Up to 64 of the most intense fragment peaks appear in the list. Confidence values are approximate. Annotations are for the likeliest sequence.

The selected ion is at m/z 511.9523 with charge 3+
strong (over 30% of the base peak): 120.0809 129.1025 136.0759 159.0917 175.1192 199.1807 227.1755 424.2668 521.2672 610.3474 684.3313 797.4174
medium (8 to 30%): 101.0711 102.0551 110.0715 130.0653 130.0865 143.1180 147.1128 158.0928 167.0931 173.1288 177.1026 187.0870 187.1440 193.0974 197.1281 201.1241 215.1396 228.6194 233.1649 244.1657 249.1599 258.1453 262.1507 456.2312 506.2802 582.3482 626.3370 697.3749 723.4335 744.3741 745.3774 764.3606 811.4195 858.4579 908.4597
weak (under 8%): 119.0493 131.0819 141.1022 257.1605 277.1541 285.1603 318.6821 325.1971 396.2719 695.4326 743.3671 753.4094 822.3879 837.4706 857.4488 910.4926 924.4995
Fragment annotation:
y1 +R	175.1192
y2 +S	262.1507
y3 +H[Carbamidomethyl]	456.2312
y3++	228.6194
y4++ +I	285.1603
y5 +G	626.3370
y6 +A	697.3749
y7 +N	811.4195
y8 +L	924.4995
b3 +RPA	325.1971
b4 +V	424.2668
b5 +W	610.3474
b6 +L	723.4335
b7 +N	837.4706
y1-NH3	158.0928
a4	396.2719
a5	582.3482
a6	695.4326
parent-NH3+++	506.2802
immonium H	110.0715
immonium W	159.0917
Candidate peptides: {"RPAVWLNAGIH[Carbamidomethyl]SR": 0.90}
Mods: carbamidomethylation on H11; Theoretical neutral mass: 1532.8324 Da; Explained intensity: 28%; Bond coverage: 10 of 12; Protein: Carboxypeptidase A4 (CPA4, Q9UI42); Location: 171-183; Residues whose order the peaks leave open: R1-A3

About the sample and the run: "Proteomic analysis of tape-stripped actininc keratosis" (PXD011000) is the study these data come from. The sample under study is from Homo sapiens. Experimental condition: material: skin stratum corneum (tape strip); clinical group: actinic keratosis lesion. Digestion enzyme: trypsin. MS instrument: Q Exactive | fragmentation: HCD.